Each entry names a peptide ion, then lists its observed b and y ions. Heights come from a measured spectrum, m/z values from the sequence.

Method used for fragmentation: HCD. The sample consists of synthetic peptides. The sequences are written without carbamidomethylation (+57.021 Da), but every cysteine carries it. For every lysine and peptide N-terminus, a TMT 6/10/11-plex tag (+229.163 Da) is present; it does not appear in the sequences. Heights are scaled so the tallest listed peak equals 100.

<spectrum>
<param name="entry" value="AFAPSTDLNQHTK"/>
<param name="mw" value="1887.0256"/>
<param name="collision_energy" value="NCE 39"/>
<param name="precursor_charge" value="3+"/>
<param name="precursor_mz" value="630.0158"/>
<mz_array>301.207 307.695 376.276 428.746 448.276 477.323 485.288 519.313 593.325 614.382 616.366 685.367 703.398 720.886 742.441 804.445 856.484 919.472 969.568 1032.556 1146.599 1274.658 1369.727</mz_array>
<intensity_array>20 20 42 5 36 100 7 99 1 43 3 10 12 1 6 6 8 60 2 8 9 4 2</intensity_array>
<ion>"b1" "y3++" "y1" "y5++" "b2" "y2" "y6++" "b3" "y8++" "y3" "b4" "y10++" "b5" "y11++" "y4" "b6" "y5" "b7" "y6" "b8" "b9" "b10" "y10"</ion>
</spectrum>

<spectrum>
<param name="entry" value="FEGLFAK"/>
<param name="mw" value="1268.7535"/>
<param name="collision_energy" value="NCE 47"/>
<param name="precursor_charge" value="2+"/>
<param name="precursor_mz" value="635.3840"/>
<mz_array>376.276 377.239 447.313 506.281 563.303 594.381 676.387 707.465 764.487 823.455 893.529 894.492</mz_array>
<intensity_array>57 56 50 61 100 34 61 6 16 22 8 5</intensity_array>
<ion>"y1" "b1" "y2" "b2" "b3" "y3" "b4" "y4" "y5" "b5" "y6" "b6"</ion>
</spectrum>

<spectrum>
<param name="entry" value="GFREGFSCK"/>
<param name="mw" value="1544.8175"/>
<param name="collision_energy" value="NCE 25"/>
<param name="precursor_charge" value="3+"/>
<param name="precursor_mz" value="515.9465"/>
<mz_array>268.657 295.684 312.173 360.206 376.276 385.707 388.716 414.218 434.260 462.250 478.739 505.766</mz_array>
<intensity_array>45 57 49 40 100 10 17 1 17 15 2 17</intensity_array>
<ion>"y2++" "b3++" "y3++" "b4++" "y1" "y4++" "b5++" "y5++" "b2" "b6++" "y6++" "b7++"</ion>
</spectrum>

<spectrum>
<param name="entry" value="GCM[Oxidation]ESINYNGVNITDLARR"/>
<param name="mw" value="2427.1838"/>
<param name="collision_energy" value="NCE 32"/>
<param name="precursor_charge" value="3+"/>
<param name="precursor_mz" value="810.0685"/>
<mz_array>175.119 258.174 479.775 515.341 557.820 731.416 853.453 923.416 958.543 1037.459</mz_array>
<intensity_array>20 100 5 10 85 5 5 10 5 5</intensity_array>
<ion>"y1" "y4++" "y8++" "y4" "y10++" "y6" "y15++" "b6" "y8" "b7"</ion>
</spectrum>

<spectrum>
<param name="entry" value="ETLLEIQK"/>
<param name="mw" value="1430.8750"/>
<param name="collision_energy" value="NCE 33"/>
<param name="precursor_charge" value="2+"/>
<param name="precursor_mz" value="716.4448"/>
<mz_array>359.213 376.276 460.260 504.334 573.345 617.418 686.429 746.461 815.471 859.545 928.555 972.629 1056.614 1073.677</mz_array>
<intensity_array>63 59 46 62 65 68 65 68 100 57 44 27 27 47</intensity_array>
<ion>"b1" "y1" "b2" "y2" "b3" "y3" "b4" "y4" "b5" "y5" "b6" "y6" "b7" "y7"</ion>
</spectrum>

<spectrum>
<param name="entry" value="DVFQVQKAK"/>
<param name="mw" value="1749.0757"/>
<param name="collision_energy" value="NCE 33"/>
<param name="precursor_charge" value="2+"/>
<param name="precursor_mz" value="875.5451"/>
<mz_array>345.197 376.276 444.266 447.313 466.818 516.352 580.382 591.334 652.392 653.916 687.911 703.450 719.393 804.571 818.461 932.629 946.520 1031.698 1159.756 1303.777 1306.825 1374.815 1405.893</mz_array>
<intensity_array>52 65 48 33 10 9 12 46 25 21 32 100 61 36 40 50 16 33 24 14 26 18 13</intensity_array>
<ion>"b1" "y1" "b2" "y2" "y4++" "y5++" "y6++" "b3" "b7++" "y7++" "b8++" "y8++" "b4" "y3" "b5" "y4" "b6" "y5" "y6" "b7" "y7" "b8" "y8"</ion>
</spectrum>

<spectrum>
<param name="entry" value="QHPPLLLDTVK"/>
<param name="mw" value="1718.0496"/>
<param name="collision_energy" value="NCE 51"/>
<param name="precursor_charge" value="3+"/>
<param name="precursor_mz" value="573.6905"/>
<mz_array>248.147 296.674 358.229 376.276 401.742 475.344 495.288 576.392 592.340 691.419 804.503</mz_array>
<intensity_array>11 11 69 23 2 8 100 8 2 5 2</intensity_array>
<ion>"b2++" "b3++" "b1" "y1" "b5++" "y2" "b2" "y3" "b3" "y4" "y5"</ion>
</spectrum>

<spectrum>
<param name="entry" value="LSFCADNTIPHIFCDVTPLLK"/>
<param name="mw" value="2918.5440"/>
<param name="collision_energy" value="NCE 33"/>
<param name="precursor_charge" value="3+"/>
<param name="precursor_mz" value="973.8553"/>
<mz_array>343.254 376.276 430.286 489.360 577.355 602.444 699.497 737.385 743.372 799.914 800.544 808.422 834.971 899.613 923.449 1010.977 1014.640 1037.492 1138.540 1174.670 1251.624 1321.739 1434.823</mz_array>
<intensity_array>18 70 11 25 7 7 100 8 44 17 32 13 52 22 36 10 13 10 39 17 55 26 7</intensity_array>
<ion>"b1" "y1" "b2" "y2" "b3" "y3" "y4" "b4" "b11++" "b12++" "y5" "b5" "y12++" "y6" "b6" "b15++" "y7" "b7" "b8" "y8" "b9" "y9" "y10"</ion>
</spectrum>

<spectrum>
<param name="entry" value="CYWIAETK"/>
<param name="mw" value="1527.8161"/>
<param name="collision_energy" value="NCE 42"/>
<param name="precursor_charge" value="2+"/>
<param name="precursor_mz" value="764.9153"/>
<mz_array>376.276 390.201 477.323 553.264 606.366 677.403 739.344 790.487 852.428 923.465 976.567 1052.507 1139.630 1153.555</mz_array>
<intensity_array>31 100 36 68 16 39 52 14 21 12 5 6 1 1</intensity_array>
<ion>"y1" "b1" "y2" "b2" "y3" "y4" "b3" "y5" "b4" "b5" "y6" "b6" "y7" "b7"</ion>
</spectrum>